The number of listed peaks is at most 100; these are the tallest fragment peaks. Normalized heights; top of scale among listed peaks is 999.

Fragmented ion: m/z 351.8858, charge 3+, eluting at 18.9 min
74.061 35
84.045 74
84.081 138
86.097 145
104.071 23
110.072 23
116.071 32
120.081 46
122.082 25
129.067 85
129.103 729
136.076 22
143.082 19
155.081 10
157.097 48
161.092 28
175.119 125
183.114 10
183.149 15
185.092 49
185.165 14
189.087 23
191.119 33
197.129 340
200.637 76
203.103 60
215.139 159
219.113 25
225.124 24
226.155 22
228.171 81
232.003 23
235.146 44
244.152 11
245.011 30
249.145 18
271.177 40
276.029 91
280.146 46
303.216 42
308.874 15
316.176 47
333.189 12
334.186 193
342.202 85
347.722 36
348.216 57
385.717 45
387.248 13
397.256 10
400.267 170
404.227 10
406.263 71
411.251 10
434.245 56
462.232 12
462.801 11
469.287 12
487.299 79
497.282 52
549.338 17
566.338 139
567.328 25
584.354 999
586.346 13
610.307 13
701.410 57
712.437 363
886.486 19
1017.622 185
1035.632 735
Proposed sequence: EIVKPSPKR (confidence 0.99)
PTMs: none; Monoisotopic mass: 1052.6342 Da; Mass error: +1.3 ppm; Matched intensity: 49%; Bond coverage: 8 of 8; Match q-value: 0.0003; Protein: E3 ubiquitin-protein ligase RBBP6 (RBBP6, Q7Z6E9); Location: 1174-1182; Neutral mass: 1052.636 Da
Matched peaks: imm(E-H2O) (84.045); imm(K-NH3) (84.081); imm(L/I) (86.097); internal PS-CO (157.097); y1 (175.119); internal PS (185.092); y3(2+) (200.637); a2 (215.139); b2-H2O (225.124); internal KP (226.155); internal VK (228.171); y4-H2O(2+) (235.146); y4(2+) (244.152); y7(3+) (271.177); y2 (303.216); y8(3+) (308.874); b3 (342.202); y6-H2O(2+) (347.722); y6-NH3(2+) (348.216); y7-H2O(2+) (397.256); y3 (400.267); y7(2+) (406.263); y8(2+) (462.801); y4-H2O (469.287); y4 (487.299); b5-H2O (549.338); y5-H2O (566.338); y5-NH3 (567.328); y5 (584.354); y6 (712.437)

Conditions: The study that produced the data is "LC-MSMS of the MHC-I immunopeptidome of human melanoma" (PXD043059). The sample derives from Homo sapiens. Sample conditions: extract: MHC class I immunoprecipitated peptides. Prep note: protease digestion skipped. The mass spectrometer used for acquisition was orbitrap.